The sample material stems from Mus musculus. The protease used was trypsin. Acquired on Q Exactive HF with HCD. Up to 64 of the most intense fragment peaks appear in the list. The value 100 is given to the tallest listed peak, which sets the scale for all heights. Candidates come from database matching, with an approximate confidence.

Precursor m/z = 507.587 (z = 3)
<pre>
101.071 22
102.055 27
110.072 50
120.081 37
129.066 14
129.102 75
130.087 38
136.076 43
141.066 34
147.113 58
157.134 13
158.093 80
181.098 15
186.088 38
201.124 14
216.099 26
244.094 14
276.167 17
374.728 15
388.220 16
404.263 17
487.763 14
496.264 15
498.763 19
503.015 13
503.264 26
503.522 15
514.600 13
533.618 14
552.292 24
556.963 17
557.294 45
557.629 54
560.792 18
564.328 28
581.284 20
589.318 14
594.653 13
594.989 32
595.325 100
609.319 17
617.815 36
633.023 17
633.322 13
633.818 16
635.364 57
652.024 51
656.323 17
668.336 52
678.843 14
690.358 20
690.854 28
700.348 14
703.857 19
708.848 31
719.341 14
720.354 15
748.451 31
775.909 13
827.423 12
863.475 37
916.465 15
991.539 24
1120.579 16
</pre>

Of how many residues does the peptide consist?
The peptide has 13 residues.

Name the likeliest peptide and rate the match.
NATNEQDLANRFK, 0.99

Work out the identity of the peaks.
a2 (158.093), y1-H2O (129.102), y1 (147.113), y5 (635.364), y11++ (668.336), b2 (186.088), y1-NH3 (130.087), F immonium (120.081), y7 (863.475), y10++ (617.815), y6 (748.451), y4 (564.328), E immonium (102.055), y8 (991.539), Q immonium (101.071), y12++ (703.857), y9++ (560.792), y9 (1120.579), y6++ (374.728)

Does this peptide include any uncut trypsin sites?
1 missed, following R11.

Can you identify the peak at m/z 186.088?
It is b2 at m/z 186.088: the first 2 residues (NA), charge 1+.